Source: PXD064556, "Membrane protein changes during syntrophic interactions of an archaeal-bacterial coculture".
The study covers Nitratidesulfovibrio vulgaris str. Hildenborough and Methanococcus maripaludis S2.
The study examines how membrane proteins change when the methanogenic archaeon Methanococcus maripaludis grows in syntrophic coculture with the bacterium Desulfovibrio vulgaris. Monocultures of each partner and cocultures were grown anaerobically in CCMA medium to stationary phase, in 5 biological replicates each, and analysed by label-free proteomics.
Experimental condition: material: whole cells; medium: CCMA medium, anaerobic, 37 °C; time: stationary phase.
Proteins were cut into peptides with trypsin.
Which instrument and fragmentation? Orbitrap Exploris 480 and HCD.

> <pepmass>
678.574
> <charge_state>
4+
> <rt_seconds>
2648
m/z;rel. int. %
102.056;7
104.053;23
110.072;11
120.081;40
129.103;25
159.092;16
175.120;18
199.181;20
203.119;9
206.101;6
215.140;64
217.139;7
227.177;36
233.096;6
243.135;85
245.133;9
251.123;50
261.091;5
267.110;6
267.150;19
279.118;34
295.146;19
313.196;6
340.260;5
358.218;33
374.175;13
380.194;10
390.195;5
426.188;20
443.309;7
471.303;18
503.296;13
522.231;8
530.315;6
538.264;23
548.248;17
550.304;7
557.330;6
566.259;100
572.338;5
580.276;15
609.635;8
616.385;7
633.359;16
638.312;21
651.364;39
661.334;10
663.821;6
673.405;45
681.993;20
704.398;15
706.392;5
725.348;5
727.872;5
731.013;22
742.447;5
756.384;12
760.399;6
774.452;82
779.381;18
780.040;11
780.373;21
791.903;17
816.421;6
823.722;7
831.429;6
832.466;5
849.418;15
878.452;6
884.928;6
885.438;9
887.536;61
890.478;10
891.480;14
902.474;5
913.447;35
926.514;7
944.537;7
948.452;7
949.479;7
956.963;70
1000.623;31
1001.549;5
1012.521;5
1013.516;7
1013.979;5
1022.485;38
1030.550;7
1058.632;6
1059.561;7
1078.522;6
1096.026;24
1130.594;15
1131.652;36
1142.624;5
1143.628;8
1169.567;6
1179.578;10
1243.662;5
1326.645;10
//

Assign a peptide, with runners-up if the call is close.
{"LEMFFMSGADAGKFTEAVKEMTDR": "99%"}

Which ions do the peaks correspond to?
243.135 is b2, 956.963 is y18^2, 215.140 is a2, 120.081 is immonium F, 1022.485 is y19^2, 913.447 is y17^2, 1096.026 is y20^2, 104.053 is immonium M, 731.013 is y20^3, 638.312 is y18^3, 780.373 is y21^3 13C, 681.993 is y19^3, 426.188 is int(MFF), 779.381 is y6, 175.120 is y1, 791.903 is y14^2, 849.418 is y15^2, 374.175 is b3, 756.384 is y13^2, 780.040 is y21^3, 1326.645 is y11, 1179.578 is y10, 522.231 is y4, 949.479 is y8, 823.722 is y22^3, 948.452 is y18-17^2, 102.056 is immonium E, 1078.522 is y9, 884.928 is y16^2, 1169.567 is y21^2, 878.452 is y7, 663.821 is y11^2, 390.195 is y6^2, 727.872 is y12^2, 1013.979 is y19-17^2
Likely interfering peptide: LLMLLTGITNIR (2+, m/z 679.42): 227.177 is b2, 358.218 is b3, 471.303 is b4, 503.296 is y4, 616.385 is y5, 673.405 is y6, 774.452 is y7, 887.536 is y8, 1000.623 is y9